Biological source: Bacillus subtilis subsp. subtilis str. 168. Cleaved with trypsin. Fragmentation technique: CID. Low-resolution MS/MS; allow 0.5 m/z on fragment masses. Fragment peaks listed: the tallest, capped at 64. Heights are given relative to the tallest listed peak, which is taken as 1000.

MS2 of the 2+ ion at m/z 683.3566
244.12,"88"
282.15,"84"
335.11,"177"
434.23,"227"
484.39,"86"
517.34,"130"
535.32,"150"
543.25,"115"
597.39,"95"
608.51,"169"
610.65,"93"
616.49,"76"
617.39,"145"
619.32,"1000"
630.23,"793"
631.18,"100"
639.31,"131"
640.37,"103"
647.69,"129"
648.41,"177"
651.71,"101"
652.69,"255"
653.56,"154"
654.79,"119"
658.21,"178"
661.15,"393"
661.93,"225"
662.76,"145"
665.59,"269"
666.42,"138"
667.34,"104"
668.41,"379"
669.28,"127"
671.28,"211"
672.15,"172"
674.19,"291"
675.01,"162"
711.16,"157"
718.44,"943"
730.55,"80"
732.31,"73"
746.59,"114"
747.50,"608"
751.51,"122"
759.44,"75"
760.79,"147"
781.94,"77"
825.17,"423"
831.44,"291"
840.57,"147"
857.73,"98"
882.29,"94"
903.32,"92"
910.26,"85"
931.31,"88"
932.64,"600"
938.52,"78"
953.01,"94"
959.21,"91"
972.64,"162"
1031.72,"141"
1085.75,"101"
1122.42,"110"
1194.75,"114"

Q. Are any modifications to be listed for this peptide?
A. Affirmative: carbamylation on the N-terminus.

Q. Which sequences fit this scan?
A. [Carbamyl]-QYVTIVPDYPK
Conf.: 0.90

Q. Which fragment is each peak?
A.
  619.32 y5
  718.44 y6
  747.50 b6
  932.64 y8
  831.44 y7
  434.23 b3
  335.11 b2
  648.41 b5
  535.32 b4
  1031.72 y9
  517.34 b4-H2O
  1194.75 y10
  244.12 y2
  730.55 b6-NH3